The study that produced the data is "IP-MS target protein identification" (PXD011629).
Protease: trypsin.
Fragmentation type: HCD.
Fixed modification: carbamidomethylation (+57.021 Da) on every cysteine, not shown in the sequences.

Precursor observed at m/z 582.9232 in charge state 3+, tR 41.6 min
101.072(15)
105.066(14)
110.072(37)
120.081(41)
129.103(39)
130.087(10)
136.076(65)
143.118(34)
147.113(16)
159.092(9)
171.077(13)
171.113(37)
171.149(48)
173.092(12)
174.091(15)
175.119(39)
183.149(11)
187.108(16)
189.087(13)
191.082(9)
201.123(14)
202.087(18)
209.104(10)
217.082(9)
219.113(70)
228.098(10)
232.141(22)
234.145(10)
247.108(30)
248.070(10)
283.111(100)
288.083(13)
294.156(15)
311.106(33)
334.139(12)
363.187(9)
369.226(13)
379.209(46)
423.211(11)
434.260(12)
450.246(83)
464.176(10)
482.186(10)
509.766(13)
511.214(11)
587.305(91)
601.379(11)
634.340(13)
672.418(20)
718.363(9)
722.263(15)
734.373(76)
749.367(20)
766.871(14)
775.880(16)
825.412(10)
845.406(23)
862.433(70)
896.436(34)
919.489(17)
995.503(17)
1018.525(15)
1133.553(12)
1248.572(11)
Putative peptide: M(ox)YSTDDGVQFHAFGR
Confidence: firm
Modified residues: oxidation on M1 | Elemental formula: C76H107N21O25S | Theoretical neutral mass: 1745.7468 Da | Precursor mass error: +0.6 ppm | Backbone bonds with an ion: 11 of 14 | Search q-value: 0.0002 | Neutral mass: 1745.748 Da | Residues the ladder does not order: M1-Y2, S3-T4, G7-V8
Assignments:
y1: 175.119
y2: 232.141
y3: 379.209
y4: 450.246
y5: 587.305
y5²⁺: 294.156
y6: 734.373
y7: 862.433
y9: 1018.525
y9²⁺: 509.766
y10: 1133.553
y11: 1248.572
b2: 311.106
y7-NH3: 845.406
y7-NH3²⁺: 423.211
b2-CH4SO: 247.108
b3-CH4SO: 334.139
b7-CH4SO: 722.263
a2: 283.111
internal-ST-H2O: 171.077
internal-ST: 189.087
internal-HA: 209.104
internal-TD: 217.082
internal-AF: 219.113
internal-DDG: 288.083
Imm-Q: 101.072
Imm-H: 110.072
Imm-F: 120.081
Imm-Y: 136.076